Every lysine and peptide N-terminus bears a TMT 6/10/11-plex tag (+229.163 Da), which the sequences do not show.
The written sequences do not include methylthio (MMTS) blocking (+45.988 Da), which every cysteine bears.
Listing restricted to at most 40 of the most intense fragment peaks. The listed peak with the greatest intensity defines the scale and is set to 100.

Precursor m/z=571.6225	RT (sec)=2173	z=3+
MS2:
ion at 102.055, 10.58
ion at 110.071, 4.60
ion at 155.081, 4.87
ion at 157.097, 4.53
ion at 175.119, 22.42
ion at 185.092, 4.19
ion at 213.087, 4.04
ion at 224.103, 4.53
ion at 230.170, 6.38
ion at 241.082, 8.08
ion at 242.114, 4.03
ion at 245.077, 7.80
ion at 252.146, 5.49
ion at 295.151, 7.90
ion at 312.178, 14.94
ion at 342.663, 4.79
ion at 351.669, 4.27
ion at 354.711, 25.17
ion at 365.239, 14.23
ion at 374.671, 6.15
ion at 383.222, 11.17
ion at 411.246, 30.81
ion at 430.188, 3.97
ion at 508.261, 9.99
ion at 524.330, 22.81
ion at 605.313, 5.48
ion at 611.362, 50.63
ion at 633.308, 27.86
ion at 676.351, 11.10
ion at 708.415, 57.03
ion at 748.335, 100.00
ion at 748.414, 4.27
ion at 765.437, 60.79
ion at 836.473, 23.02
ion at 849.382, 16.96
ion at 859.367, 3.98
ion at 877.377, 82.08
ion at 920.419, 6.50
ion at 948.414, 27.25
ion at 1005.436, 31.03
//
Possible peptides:
  Q(-17.03)EYDEAGPSIVHR, 0.70
Neutral mass: 1711.846 Da
Annotated peaks: [(102.06, "imm(E)"), (110.07, "imm(H)"), (155.08, "GP internal"), (157.10, "PS-CO internal"), (175.12, "y1"), (185.09, "PS internal"), (224.10, "GPS-H2O internal"), (230.17, "tag ion"), (242.11, "GPS internal"), (245.08, "DE internal"), (295.15, "y2-NH3"), (312.18, "y2"), (354.71, "y6 2+"), (383.22, "y7 2+"), (411.25, "y3"), (524.33, "y4"), (605.31, "a3"), (611.36, "y5"), (633.31, "b3"), (708.42, "y6"), (748.34, "b4"), (748.41, "y7-NH3"), (765.44, "y7"), (836.47, "y8"), (849.38, "a5"), (859.37, "b5-H2O"), (877.38, "b5"), (920.42, "a6"), (948.41, "b6"), (1005.44, "b7")]

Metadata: organism=Mus musculus. The sample: strain: C57BL/6J; material: quadriceps muscle; extract: TiO2 phosphopeptide enrichment (acetyl-lysine flow-through); sex: male; mixed groups: young, aged, aged + Corylin, pooled reference. Cleaved with trypsin. Spectra from Orbitrap Fusion Lumos.